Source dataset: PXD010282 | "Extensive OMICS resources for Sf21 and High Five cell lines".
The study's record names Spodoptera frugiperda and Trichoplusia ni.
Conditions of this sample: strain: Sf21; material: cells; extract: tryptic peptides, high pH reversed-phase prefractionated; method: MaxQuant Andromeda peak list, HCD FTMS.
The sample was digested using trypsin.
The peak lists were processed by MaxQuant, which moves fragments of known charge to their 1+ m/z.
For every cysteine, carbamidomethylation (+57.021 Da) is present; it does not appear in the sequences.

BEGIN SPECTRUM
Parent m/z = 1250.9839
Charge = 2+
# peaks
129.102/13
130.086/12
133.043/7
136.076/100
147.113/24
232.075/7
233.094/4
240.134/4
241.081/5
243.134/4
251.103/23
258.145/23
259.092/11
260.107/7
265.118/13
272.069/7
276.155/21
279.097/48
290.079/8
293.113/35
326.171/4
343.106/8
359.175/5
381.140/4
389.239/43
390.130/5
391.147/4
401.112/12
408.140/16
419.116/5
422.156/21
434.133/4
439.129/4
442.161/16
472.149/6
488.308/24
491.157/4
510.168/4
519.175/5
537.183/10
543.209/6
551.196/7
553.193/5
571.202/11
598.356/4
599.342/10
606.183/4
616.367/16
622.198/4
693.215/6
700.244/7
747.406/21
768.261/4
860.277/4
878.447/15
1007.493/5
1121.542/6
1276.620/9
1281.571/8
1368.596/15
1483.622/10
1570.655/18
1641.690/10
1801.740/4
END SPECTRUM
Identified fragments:
| m/z | ion |
|---|---|
| 147.113 | y1 |
| 276.155 | y2 |
| 389.239 | y3 |
| 488.308 | y4 |
| 616.367 | y5 |
| 747.406 | y6 |
| 878.447 | y7 |
| 1007.493 | y8 |
| 1121.542 | y9 |
| 1281.571 | y10 |
| 1368.596 | y11 |
| 1483.622 | y12 |
| 1570.655 | y13 |
| 1641.690 | y14 |
| 279.097 | b2 |
| 442.161 | b3 |
| 571.202 | b4 |
| 700.244 | b5 |
| 860.277 | b6 |
| 129.102 | y1-H2O |
| 130.086 | y1-NH3 |
| 258.145 | y2-H2O |
| 598.356 | y5-H2O |
| 599.342 | y5-NH3 |
| 553.193 | b4-H2O |
| 251.103 | a2 |
| 543.209 | a4 |
| 232.075 | int. CA |
| 241.081 | int. EE-H2O |
| 243.134 | int. LE |
| 259.092 | int. EE |
| 260.107 | int. MQ |
| 265.118 | int. YE-CO |
| 272.069 | int. EC-H2O |
| 290.079 | int. EC |
| 293.113 | int. YE |
| 359.175 | int. MQV |
| 390.130 | int. DYE-H2O |
| 391.147 | int. MMQ |
| 408.140 | int. DYE |
| 422.156 | int. YEE |
| 434.133 | int. CASD |
| 491.157 | int. SCNE |
| 537.183 | int. DYEE |
| 133.043 | imm. C(cam) |
| 136.076 | imm. Y |
Matches: {"YDYEECASDSCNEMMQVLEK": 0.99}
Chemical formula: C101H153N25O41S4; Calculated monoisotopic mass: 2499.9539 Da; Precursor mass error: -0.2 ppm; Explained intensity: 88%; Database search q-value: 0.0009; Stretches of unproven order: Y1-D2